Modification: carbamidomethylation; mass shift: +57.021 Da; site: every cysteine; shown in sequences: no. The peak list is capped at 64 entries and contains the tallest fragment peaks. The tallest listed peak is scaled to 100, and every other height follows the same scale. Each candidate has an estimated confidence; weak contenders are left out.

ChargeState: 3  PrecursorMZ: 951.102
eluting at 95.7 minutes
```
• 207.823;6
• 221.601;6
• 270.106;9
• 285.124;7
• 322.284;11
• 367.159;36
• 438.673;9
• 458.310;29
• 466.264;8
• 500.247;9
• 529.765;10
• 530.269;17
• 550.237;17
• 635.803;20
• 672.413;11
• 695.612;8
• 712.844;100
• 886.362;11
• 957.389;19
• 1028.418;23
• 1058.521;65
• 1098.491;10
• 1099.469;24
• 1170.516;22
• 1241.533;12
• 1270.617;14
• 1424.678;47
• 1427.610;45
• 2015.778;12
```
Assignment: FVDEHEEAAAAAGEPGPDPCEVDGLLR
Posterior probability: 0.90
PTMs: only the fixed ones
Elemental formula: C121H183N33O45S
Calculated mass: 2850.2767 Da
Matched intensity: 83%
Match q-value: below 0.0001
Organism: Mus musculus
Neutral mass: 2850.284 Da
Order not fixed by the main ion series: F1-E7, G13-E14, P15-G16, P17-D18, P19-E21, V22-D23, G24-R27
Peak annotations:
270.106: int. GPD
367.159: int. PGPD
458.310: y4
529.765: y9²⁺
550.237: b10²⁺
635.803: y11²⁺
672.413: y6
712.844: y13²⁺
886.362: b7
957.389: b8
1028.418: b9
1058.521: y9
1099.469: b10
1170.516: b11
1241.533: b12
1270.617: y11
1424.678: y13
1427.610: b14

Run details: Organism: Mus musculus. Retinal proteomes of inherited retinal degeneration mouse models were compared with age- and sex-matched wild-type mice to find shared disease pathways and possible drug targets in retinitis pigmentosa. This set holds the rd10 cohort reared in darkness to postnatal day 28, then moved to cyclic light and sampled at postnatal day 38, with 6 rd10 and 6 wild-type retinas analysed by data-dependent acquisition. Frozen retinas ground in liquid nitrogen, lysed in SDC buffer, reduced with TCEP, alkylated with chloroacetamide, digested with Lys-C and trypsin, desalted on C18; label-free DDA LC-MS/MS on Q Exactive, MaxQuant/MaxLFQ quantification. Experimental condition: material: retina; genotype: Pde6b rd10 homozygous; health: retinitis pigmentosa model; time: postnatal day 38; setting: dark rearing to postnatal day 28, then cyclic light rearing for 9 days; sex: male. The protein sample was treated with trypsin for digestion. Precursors were fragmented using HCD; instrument: Q Exactive.